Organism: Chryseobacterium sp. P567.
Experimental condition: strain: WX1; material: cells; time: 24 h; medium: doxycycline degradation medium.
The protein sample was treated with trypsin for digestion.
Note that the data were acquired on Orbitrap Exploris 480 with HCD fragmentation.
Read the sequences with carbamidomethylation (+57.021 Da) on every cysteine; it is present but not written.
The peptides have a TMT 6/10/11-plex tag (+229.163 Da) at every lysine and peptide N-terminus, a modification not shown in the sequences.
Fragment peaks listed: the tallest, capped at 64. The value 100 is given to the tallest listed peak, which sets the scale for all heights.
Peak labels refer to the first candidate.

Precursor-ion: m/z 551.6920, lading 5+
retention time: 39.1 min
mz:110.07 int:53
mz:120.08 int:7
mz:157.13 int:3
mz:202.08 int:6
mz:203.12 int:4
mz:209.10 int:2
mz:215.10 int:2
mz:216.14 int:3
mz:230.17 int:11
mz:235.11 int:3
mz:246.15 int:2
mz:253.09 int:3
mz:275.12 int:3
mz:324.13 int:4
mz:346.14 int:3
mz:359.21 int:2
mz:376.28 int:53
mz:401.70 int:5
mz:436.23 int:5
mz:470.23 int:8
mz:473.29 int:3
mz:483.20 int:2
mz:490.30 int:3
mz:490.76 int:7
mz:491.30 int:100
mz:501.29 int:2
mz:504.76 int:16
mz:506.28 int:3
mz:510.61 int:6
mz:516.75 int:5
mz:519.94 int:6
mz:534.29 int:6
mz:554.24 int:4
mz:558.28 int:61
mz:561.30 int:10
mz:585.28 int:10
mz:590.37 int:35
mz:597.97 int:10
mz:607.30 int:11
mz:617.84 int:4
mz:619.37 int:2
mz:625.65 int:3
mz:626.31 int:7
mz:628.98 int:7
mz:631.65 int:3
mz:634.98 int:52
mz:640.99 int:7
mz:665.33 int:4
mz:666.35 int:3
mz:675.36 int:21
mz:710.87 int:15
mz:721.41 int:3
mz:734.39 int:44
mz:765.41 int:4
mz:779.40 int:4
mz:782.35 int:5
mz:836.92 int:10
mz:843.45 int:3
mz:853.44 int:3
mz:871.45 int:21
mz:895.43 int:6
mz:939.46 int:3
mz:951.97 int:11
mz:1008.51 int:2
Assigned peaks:
376.28 y1
491.30 y2
246.15 y2^2
590.37 y3
721.41 y4
359.21 b1
506.28 b2
619.37 b3
734.39 b4
871.45 b5
436.23 b5^2
1008.51 b6
504.76 b6^2
561.30 b7^2
617.84 b8^2
675.36 b9^2
710.87 b10^2
779.40 b11^2
519.94 b11^3
836.92 b12^2
558.28 b12^3
607.30 b13^3
640.99 b14^3
473.29 y2-H2O
853.44 b5-H2O
666.35 b9-H2O^2
951.97 b14-H2O^2
843.45 a5
209.10 int(AH)
215.10 int(VD)
253.09 int(DH)
275.12 int(HH)
324.13 int(DAH)
110.07 imm. H
120.08 imm. F
230.17 tag ion
Rank 1: EFIDHHLLDAHDFTLMVDK (0.99)
Modifications: only the fixed ones; Mass error: -0.6 ppm; Cleavages seen: 18 of 18